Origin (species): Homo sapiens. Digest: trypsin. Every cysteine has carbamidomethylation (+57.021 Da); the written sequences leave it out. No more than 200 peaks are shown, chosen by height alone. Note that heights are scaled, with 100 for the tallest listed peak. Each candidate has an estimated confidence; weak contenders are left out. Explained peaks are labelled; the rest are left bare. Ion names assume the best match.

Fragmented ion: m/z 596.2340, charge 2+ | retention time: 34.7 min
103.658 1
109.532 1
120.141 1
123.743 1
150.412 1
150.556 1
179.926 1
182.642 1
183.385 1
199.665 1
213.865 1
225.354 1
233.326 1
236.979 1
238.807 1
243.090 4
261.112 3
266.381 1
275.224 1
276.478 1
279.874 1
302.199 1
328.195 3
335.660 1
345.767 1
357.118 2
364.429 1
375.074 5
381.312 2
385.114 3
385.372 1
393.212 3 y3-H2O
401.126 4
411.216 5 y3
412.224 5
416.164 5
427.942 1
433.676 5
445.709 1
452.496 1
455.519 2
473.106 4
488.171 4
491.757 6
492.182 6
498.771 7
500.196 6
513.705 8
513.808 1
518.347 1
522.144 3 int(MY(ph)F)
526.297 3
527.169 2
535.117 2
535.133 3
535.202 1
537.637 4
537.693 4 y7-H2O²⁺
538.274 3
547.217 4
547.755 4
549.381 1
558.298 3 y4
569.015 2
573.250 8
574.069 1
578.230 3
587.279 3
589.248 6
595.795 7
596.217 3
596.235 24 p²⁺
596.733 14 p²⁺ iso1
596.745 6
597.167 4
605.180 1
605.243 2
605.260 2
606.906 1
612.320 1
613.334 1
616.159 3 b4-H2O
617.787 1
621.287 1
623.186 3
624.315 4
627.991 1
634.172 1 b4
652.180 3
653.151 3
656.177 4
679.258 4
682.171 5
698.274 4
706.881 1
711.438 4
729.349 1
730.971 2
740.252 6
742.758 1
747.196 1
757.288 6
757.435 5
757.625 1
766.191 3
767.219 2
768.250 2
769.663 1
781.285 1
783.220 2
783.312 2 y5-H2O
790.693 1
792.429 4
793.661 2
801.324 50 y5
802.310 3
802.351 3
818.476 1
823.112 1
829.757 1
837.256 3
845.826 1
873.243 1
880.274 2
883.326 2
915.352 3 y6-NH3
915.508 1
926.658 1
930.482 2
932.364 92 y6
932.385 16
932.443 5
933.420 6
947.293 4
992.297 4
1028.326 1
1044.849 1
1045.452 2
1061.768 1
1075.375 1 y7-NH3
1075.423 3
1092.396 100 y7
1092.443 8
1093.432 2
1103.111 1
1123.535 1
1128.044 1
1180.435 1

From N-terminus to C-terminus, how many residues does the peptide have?
A total of 8 residues.

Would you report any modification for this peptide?
Yes, report phosphorylation on Y4.

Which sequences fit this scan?
VCMY(ph)FTYK - 0.99

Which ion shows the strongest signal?
The peak at m/z 1092.396 belongs to y7, i.e. the last 7 residues (CMYFTYK), charge 1+.

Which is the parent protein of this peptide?
Elongin-C (ELOC, Q15369), residues 73 to 80.

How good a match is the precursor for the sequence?
Calc. m/z 596.2344, error -0.6 ppm.

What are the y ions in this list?
y3, y4, y5, y6 and y7.